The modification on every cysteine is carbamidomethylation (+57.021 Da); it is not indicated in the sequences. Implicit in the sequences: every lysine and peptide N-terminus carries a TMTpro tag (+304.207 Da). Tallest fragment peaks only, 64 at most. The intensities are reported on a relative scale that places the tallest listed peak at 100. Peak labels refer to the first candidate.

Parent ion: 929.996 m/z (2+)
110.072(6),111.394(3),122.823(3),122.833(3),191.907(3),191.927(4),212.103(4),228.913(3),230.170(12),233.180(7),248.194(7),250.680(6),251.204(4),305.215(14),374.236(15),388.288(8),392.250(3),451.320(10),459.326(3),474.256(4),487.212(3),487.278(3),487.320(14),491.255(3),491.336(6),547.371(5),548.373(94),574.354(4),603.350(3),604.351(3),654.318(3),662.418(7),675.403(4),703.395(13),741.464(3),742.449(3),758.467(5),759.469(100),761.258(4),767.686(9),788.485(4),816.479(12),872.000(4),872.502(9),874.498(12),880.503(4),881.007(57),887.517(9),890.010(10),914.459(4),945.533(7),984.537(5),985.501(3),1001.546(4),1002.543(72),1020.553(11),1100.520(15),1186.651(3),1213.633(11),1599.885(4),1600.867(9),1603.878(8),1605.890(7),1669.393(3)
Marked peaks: 212.103 (PN internal), 305.215 (whole tag), 451.320 (y1), 487.320 (b2-H3PO4), 548.373 (y2), 574.354 (b3-H3PO4), 654.318 (b3-H2O), 662.418 (y3), 703.395 (b4-H3PO4), 741.464 (y4-H2O), 742.449 (y4-NH3), 759.469 (y4), 816.479 (b5-H3PO4), 874.498 (y5), 881.007 (parent-H3PO4++), 887.517 (b6-H3PO4), 914.459 (b5), 945.533 (y6), 985.501 (b6), 1002.543 (b7-H3PO4), 1100.520 (b7), 1213.633 (b9-H3PO4)
Call: S(+79.97)LSELADPNPK
Est. probability: 85%
Next best: SLS(+79.97)ELADPNPK (confidence 10%)
Modifications: phosphorylation on S1; Molecular formula: C66[13C]14H134N15[15N]4O28P; Monoisotopic mass: 1857.9734 Da; Explained intensity: 68%; Bonds covered: 6 of 10; Species: Mus musculus; Neutral mass: 1857.977 Da; Order taken from the database: S1-L5

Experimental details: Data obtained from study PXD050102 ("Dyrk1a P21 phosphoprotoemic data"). Sample organism: Mus musculus. Conditions of this sample: material: whole brain; time: postnatal day 21; extract: phosphopeptide immunoaffinity enrichment. The peptides come from proteins digested with trypsin. Acquisition: HCD on Orbitrap Fusion.